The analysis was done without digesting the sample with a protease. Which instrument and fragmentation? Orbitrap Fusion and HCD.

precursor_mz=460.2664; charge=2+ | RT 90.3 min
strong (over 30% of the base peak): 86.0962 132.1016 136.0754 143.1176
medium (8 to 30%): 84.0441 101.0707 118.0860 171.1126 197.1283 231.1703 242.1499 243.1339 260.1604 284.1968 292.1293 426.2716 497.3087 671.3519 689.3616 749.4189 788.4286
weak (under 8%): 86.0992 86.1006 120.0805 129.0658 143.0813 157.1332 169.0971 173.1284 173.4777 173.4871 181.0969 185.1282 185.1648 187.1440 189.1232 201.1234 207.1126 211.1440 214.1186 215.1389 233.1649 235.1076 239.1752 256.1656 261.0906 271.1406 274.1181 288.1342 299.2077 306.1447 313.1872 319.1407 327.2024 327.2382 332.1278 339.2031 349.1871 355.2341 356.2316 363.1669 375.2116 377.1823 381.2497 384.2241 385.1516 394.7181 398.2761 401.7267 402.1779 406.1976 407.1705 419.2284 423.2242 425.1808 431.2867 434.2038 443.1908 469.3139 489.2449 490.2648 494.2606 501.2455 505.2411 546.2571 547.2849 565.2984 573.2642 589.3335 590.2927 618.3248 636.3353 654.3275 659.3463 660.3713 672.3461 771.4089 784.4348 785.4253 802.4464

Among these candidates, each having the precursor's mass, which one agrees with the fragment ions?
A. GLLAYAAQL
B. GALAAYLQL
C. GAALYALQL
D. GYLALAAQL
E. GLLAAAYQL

E = GLLAAAYQL. b and y ion matches: 11 for A, 9 for B, 7 for C, 5 for D and 14 for E.

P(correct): 99%
Assigned peaks: 84.0441 is immonium Q-NH3, 86.0962 is immonium L/I, 101.0707 is immonium Q, 132.1016 is y1, 136.0754 is immonium Y, 143.0813 is internal AA, 143.1176 is a2, 157.1332 is internal LA-CO, 171.1126 is b2, 185.1282 is internal LA, 207.1126 is internal AY-CO, 214.1186 is internal AAA, 235.1076 is internal AY, 242.1499 is y2-H2O, 243.1339 is y2-NH3, 256.1656 is internal LAA, 260.1604 is y2, 284.1968 is b3, 292.1293 is internal YQ, 306.1447 is internal AAY, 327.2024 is internal LAAA, 327.2382 is a4, 355.2341 is b4, 363.1669 is internal AYQ, 377.1823 is internal AAAY, 398.2761 is a5, 406.1976 is y3-NH3, 423.2242 is y3, 426.2716 is b5, 434.2038 is internal AAYQ, 469.3139 is a6, 494.2606 is y4, 497.3087 is b6, 565.2984 is y5, 636.3353 is y6, 660.3713 is b7, 749.4189 is y7, 771.4089 is b8-NH3, 788.4286 is b8